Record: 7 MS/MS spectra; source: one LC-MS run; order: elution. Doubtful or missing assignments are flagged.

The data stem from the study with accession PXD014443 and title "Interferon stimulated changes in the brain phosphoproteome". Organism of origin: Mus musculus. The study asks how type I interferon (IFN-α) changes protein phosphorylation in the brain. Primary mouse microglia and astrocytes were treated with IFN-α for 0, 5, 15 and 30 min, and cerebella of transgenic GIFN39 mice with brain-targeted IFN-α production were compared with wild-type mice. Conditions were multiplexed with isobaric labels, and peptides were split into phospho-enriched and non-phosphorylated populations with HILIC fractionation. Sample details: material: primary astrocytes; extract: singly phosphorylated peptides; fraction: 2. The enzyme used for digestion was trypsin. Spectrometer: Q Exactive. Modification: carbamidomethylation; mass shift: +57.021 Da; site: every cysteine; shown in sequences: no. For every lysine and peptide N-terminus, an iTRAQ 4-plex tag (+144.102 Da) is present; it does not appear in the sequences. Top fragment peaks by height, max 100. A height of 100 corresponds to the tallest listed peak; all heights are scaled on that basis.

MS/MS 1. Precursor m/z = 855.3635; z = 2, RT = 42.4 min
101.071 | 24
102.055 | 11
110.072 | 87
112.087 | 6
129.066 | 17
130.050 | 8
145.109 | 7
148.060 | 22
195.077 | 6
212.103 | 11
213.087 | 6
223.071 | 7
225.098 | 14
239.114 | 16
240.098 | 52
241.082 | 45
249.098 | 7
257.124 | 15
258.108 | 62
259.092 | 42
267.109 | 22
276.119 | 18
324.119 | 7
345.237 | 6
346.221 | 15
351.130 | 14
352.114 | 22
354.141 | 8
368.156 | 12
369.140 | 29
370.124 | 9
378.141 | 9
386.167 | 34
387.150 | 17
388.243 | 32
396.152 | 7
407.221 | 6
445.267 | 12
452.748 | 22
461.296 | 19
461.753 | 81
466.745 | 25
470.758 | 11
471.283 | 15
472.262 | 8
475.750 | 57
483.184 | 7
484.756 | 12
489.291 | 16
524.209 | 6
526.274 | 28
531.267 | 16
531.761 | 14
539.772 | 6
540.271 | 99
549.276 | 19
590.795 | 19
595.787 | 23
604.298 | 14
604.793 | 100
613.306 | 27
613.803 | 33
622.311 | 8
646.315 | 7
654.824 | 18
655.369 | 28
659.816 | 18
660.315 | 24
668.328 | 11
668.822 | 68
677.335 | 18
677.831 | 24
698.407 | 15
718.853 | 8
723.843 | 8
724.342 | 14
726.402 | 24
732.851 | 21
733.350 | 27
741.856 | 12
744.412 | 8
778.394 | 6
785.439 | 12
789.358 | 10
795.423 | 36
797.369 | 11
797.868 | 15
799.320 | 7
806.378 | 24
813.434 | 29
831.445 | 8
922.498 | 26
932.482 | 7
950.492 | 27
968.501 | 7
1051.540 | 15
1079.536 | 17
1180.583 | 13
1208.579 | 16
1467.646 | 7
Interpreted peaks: [(148.060, "y1"), (276.119, "y2"), (799.320, "y6"), (388.243, "b2"), (489.291, "b3"), (744.412, "b6"), (130.050, "y1-H2O"), (258.108, "y2-H2O"), (259.092, "y2-NH3"), (386.167, "y3-H2O"), (387.150, "y3-NH3"), (471.283, "b3-H2O"), (472.262, "b3-NH3"), (655.369, "b5-H2O"), (726.402, "b6-H2O"), (813.434, "b7-H3PO4"), (407.221, "b7-H3PO4 2+"), (950.492, "b8-H3PO4"), (475.750, "b8-H3PO4 2+"), (1079.536, "b9-H3PO4"), (540.271, "b9-H3PO4 2+"), (1208.579, "b10-H3PO4"), (604.793, "b10-H3PO4 2+"), (668.822, "b11-H3PO4 2+"), (732.851, "b12-H3PO4 2+"), (461.296, "a3"), (806.378, "parent-H3PO4 2+"), (239.114, "HE-CO internal"), (249.098, "HE-H2O internal"), (257.124, "QQ internal"), (267.109, "HE internal"), (378.141, "HEE-H2O internal"), (396.152, "HEE internal"), (524.209, "HEEQ internal"), (101.071, "imm(Q)"), (102.055, "imm(E)"), (110.072, "imm(H)"), (112.087, "imm(R-NH3)"), (145.109, "whole tag"), (733.350, "b12-H3PO4 2+ M+1")]
Hits: {"SRTPSAS[Phospho]HEEQQE": "fairly confident"}
Mass error: -3.0 ppm; Species: Mus musculus

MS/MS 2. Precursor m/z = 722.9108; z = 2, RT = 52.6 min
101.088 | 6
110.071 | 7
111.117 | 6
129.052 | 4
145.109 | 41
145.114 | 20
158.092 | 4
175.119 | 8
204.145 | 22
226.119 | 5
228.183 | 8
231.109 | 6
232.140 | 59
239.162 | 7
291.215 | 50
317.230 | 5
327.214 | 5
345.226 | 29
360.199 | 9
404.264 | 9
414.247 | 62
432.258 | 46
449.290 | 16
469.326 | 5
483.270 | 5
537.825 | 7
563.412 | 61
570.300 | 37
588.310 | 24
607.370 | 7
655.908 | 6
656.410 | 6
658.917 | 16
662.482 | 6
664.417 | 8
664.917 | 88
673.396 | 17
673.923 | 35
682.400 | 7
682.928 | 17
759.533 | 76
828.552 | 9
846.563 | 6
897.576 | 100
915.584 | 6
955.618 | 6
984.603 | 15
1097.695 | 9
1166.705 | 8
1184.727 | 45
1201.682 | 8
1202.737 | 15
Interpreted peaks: [(291.215, "y1"), (563.412, "y2"), (662.482, "y3"), (759.533, "y4"), (846.563, "y5"), (232.140, "b1"), (345.226, "b2"), (432.258, "b3"), (828.552, "y5-H2O"), (915.584, "y6-H3PO4"), (327.214, "b2-H2O"), (414.247, "b3-H2O"), (588.310, "b5-H3PO4"), (204.145, "a1"), (317.230, "a2"), (404.264, "a3"), (673.923, "parent-H3PO4 2+"), (469.326, "PVK internal"), (145.109, "whole tag")]
Hits: {"SLSS[Phospho]SPVKK": "tentative", "SLSSS[Phospho]PVKK": "doubtful", "SLS[Phospho]SSPVKK": "doubtful"}
Species: Mus musculus

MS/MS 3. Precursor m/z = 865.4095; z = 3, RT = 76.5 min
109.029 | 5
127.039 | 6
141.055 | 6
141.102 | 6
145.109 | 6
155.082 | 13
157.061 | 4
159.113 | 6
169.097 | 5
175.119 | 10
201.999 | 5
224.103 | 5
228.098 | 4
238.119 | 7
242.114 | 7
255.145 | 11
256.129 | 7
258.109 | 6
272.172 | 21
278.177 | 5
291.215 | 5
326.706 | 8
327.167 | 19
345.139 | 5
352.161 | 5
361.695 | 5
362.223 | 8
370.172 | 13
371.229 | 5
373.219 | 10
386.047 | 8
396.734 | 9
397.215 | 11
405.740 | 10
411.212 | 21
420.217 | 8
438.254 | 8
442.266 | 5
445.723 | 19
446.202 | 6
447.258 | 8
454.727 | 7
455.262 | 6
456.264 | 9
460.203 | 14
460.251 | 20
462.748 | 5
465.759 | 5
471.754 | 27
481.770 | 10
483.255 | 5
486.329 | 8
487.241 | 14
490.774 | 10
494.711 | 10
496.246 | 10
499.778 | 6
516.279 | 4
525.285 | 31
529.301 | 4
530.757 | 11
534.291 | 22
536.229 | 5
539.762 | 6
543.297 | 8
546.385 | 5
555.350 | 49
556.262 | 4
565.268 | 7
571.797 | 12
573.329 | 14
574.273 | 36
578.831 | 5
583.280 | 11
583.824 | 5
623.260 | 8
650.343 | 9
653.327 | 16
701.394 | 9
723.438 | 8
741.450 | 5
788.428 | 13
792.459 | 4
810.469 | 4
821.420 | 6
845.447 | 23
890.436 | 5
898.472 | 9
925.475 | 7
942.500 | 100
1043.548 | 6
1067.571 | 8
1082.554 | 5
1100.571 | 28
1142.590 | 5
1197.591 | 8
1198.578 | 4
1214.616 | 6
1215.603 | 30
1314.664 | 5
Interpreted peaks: [(175.119, "y1"), (272.172, "y2"), (373.219, "y3"), (460.251, "y4"), (701.394, "y6"), (788.428, "y7"), (845.447, "y8"), (942.500, "y9"), (471.754, "y9 2+"), (1043.548, "y10"), (1100.571, "y11"), (1214.616, "y12"), (460.203, "b5 2+"), (255.145, "y2-NH3"), (925.475, "y9-NH3"), (462.748, "y9-H2O 2+"), (1082.554, "y11-H2O"), (1197.591, "y12-NH3"), (486.329, "b2-H3PO4"), (653.327, "b3-H3PO4"), (327.167, "b3-H3PO4 2+"), (821.420, "b5-H3PO4"), (411.212, "b5-H3PO4 2+"), (454.727, "b6-H3PO4 2+"), (494.711, "b6-H2O 2+"), (224.103, "PGS-H2O internal"), (238.119, "PAS-H2O internal"), (242.114, "PGS internal"), (256.129, "PAS internal"), (370.172, "NGTP internal"), (483.255, "PGSQL internal"), (145.109, "whole tag")]
Hits: {"S[Phospho]KS[Phospho]PASTSSVNGTPGSQLSTPR": "confident"}
Mass error: +1.4 ppm; Species: Mus musculus

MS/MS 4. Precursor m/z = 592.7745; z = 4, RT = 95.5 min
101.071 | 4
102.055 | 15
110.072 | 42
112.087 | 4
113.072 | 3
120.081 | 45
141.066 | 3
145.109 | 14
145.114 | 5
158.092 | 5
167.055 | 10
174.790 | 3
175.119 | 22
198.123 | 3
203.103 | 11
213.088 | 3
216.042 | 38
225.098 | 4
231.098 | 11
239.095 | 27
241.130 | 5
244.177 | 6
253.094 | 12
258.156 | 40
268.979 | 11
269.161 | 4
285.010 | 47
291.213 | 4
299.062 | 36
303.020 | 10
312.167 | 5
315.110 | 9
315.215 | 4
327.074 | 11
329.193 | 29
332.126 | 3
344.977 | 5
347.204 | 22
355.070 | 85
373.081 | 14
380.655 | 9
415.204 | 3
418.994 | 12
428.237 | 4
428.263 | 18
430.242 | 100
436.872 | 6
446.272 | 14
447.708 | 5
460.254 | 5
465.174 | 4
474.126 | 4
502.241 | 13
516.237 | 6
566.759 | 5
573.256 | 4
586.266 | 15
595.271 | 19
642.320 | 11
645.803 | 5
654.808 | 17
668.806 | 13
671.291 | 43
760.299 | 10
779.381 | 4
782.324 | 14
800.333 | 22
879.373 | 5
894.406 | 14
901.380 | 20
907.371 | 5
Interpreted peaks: [(175.119, "y1"), (347.204, "y3"), (446.272, "y4"), (244.177, "b1"), (315.215, "b2"), (430.242, "b3"), (642.320, "b5"), (779.381, "b6"), (894.406, "b7"), (447.708, "b7 2+"), (516.237, "b8 2+"), (566.759, "b9 2+"), (595.271, "b10 2+"), (668.806, "b11 2+"), (158.092, "y1-NH3"), (258.156, "y2-H2O"), (329.193, "y3-H2O"), (428.263, "y4-H2O"), (671.291, "y5-H2O"), (800.333, "y6-H2O"), (901.380, "y7-H2O"), (586.266, "b10-H2O 2+"), (203.103, "TE-CO internal"), (213.088, "DP internal"), (225.098, "DH-CO internal"), (231.098, "TE internal"), (253.094, "DH internal"), (355.070, "EY[Phospho]-H2O internal"), (373.081, "EY[Phospho] internal"), (465.174, "DPDH internal"), (474.126, "TEY[Phospho] internal"), (102.055, "imm(E)"), (110.072, "imm(H)"), (112.087, "imm(R-NH3)"), (120.081, "imm(F)"), (216.042, "imm(Y(ph))"), (145.109, "whole tag")]
Hits: {"VADPDHDHTGFLTEY[Phospho]VATR": "leaning", "VADPDHDHTGFLTEYVAT[Phospho]R": "doubtful"}

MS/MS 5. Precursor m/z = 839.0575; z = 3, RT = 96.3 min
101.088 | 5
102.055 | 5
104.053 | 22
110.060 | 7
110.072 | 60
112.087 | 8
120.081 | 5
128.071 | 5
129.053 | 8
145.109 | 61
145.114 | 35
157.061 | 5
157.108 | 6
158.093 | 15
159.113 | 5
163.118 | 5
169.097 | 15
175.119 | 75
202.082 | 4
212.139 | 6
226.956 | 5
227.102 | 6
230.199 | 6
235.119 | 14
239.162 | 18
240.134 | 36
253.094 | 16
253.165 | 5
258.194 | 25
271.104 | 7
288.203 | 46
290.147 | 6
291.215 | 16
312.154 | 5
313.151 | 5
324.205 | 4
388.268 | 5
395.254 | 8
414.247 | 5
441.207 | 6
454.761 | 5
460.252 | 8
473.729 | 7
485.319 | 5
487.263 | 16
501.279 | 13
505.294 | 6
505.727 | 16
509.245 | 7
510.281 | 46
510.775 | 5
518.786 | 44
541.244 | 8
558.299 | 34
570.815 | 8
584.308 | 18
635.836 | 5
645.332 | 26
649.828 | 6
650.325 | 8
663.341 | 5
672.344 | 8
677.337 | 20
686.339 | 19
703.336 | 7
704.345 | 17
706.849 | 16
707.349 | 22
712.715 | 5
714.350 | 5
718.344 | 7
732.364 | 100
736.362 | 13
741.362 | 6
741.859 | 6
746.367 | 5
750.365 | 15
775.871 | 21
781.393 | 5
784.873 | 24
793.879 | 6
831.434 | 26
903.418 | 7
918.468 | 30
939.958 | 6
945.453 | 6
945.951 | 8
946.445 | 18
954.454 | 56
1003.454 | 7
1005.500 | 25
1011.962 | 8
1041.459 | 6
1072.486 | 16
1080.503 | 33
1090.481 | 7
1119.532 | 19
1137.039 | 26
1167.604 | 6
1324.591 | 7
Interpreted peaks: [(175.119, "y1"), (288.203, "y2"), (1003.454, "y18 2+"), (258.194, "b1"), (395.254, "b2"), (510.281, "b3"), (454.761, "b6 2+"), (518.786, "b7 2+"), (1167.604, "b8"), (584.308, "b8 2+"), (649.828, "b9 2+"), (706.849, "b10 2+"), (750.365, "b11 2+"), (793.879, "b12 2+"), (157.108, "y1-H2O"), (158.093, "y1-NH3"), (414.247, "y4-H3PO4"), (501.279, "y5-H3PO4"), (558.299, "y6-H3PO4"), (645.332, "y7-H3PO4"), (732.364, "y8-H3PO4"), (831.434, "y9-H3PO4"), (918.468, "y10-H3PO4"), (1005.500, "y11-H3PO4"), (1119.532, "y12-H3PO4"), (954.454, "y18-H3PO4 2+"), (1011.962, "y19-H3PO4 2+"), (1080.503, "y20-H3PO4 2+"), (741.362, "b11-H2O 2+"), (741.859, "b11-NH3 2+"), (784.873, "b12-H2O 2+"), (230.199, "a1"), (202.082, "NS internal"), (253.094, "HD internal"), (102.055, "imm(E)"), (104.053, "imm(M)"), (110.072, "imm(H)"), (112.087, "imm(R-NH3)"), (145.109, "whole tag"), (650.325, "b9 2+ M+1"), (707.349, "b10 2+ M+1")]
Hits: {"IHDLREQMMNSSVSSGSGS[Phospho]LR": "fairly confident"}
Mass error: +1.1 ppm; Species: Mus musculus

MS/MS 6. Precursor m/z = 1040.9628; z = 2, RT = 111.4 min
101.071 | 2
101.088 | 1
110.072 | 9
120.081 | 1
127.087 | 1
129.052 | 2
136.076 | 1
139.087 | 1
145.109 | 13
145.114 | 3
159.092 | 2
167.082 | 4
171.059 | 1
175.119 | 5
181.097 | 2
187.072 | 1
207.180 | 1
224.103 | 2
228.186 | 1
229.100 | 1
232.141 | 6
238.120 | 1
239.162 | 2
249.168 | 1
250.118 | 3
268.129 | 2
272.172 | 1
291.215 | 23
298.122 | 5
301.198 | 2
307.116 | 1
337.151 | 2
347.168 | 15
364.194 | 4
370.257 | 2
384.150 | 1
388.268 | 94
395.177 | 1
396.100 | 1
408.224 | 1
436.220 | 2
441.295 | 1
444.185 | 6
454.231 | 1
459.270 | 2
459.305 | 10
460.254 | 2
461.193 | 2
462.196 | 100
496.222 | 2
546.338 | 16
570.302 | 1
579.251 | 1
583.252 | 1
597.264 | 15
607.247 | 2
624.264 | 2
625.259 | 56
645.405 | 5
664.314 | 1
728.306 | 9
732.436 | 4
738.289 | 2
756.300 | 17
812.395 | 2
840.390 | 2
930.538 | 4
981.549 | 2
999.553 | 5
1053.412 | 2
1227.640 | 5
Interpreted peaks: [(291.215, "y1"), (388.268, "y2"), (459.305, "y3"), (546.338, "y4"), (645.405, "y5"), (732.436, "y6"), (930.538, "y8"), (232.141, "b1"), (347.168, "b2"), (462.196, "b3"), (625.259, "b4"), (756.300, "b5"), (370.257, "y2-H2O"), (441.295, "y3-H2O"), (999.553, "y9-H3PO4"), (444.185, "b3-H2O"), (607.247, "b4-H2O"), (738.289, "b5-H2O"), (1053.412, "b8-H3PO4"), (597.264, "a4"), (728.306, "a5"), (229.100, "MP internal"), (396.100, "PMS[Phospho] internal"), (136.076, "imm(Y)"), (145.109, "whole tag")]
Hits: {"SDDYMPMS[Phospho]PTSVSAPK": "confident"}
Mass error: -1.3 ppm; Species: Mus musculus

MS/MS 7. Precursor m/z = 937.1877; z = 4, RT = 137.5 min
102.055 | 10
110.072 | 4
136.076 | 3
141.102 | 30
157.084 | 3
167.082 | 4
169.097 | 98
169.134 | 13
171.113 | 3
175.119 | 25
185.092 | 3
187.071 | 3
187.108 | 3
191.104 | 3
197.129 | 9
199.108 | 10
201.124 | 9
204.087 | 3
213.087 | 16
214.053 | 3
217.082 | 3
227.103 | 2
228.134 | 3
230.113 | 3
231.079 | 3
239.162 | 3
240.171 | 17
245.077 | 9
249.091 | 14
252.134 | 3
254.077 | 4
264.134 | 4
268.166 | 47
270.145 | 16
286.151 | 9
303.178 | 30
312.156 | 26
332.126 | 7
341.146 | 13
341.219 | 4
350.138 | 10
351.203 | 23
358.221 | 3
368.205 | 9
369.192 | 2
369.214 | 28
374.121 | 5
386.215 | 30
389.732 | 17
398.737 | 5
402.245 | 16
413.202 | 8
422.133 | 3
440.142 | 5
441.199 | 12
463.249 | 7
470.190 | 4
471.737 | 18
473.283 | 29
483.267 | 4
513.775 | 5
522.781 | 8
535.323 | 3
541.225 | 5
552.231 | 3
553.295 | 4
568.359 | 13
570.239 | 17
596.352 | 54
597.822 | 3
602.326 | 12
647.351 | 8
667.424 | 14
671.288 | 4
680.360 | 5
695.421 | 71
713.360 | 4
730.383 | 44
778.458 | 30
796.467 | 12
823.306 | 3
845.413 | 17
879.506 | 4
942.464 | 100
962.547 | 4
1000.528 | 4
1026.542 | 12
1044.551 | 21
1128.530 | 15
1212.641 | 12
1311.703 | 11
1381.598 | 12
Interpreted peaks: [(175.119, "y1"), (303.178, "y2"), (402.245, "y3"), (473.283, "y4"), (602.326, "y5"), (730.383, "y6"), (845.413, "y7"), (942.464, "y8"), (471.737, "y8 2+"), (1128.530, "y10"), (386.215, "b3"), (483.267, "b4"), (596.352, "b5"), (695.421, "b6"), (796.467, "b7"), (1044.551, "b9"), (1212.641, "b11"), (1311.703, "b12"), (286.151, "y2-NH3"), (713.360, "y6-NH3"), (368.205, "b3-H2O"), (778.458, "b7-H2O"), (879.506, "b8-CH4SO"), (1026.542, "b9-H2O"), (358.221, "a3"), (568.359, "a5"), (667.424, "a6"), (141.102, "PA-CO internal"), (167.082, "PS-H2O internal"), (169.097, "PA internal"), (169.134, "VP-CO internal"), (171.113, "AV internal"), (185.092, "PS internal"), (187.071, "GE internal"), (197.129, "VP internal"), (199.108, "TP internal"), (201.124, "VT internal"), (213.087, "PD internal"), (217.082, "ES internal"), (227.103, "EP internal"), (228.134, "VQ internal"), (231.079, "TM[Oxidation]-H2O internal"), (245.077, "DE internal"), (249.091, "TM[Oxidation] internal"), (252.134, "TPA-H2O internal"), (268.166, "PAV internal"), (270.145, "TPA internal"), (312.156, "PVD internal"), (332.126, "TM[Oxidation]T-H2O internal"), (341.146, "PDQ internal"), (350.138, "TM[Oxidation]T internal"), (369.214, "TPAV internal"), (374.121, "DEE internal"), (441.199, "PVDE internal"), (470.190, "EPDQ internal"), (535.323, "PAVPAV internal"), (541.225, "PDQEA internal"), (570.239, "PVDEE internal"), (102.055, "imm(E)")]
Hits: {"GPSPLVTM[Oxidation]TPAVPAVT[Phospho]PVDEESSDGEPDQEAVQR": "tentative", "GPSPLVTM[Oxidation]TPAVPAVTPVDEES[Phospho]SDGEPDQEAVQR": "doubtful", "GPSPLVTM[Oxidation]TPAVPAVTPVDEESS[Phospho]DGEPDQEAVQR": "doubtful"}
Species: Mus musculus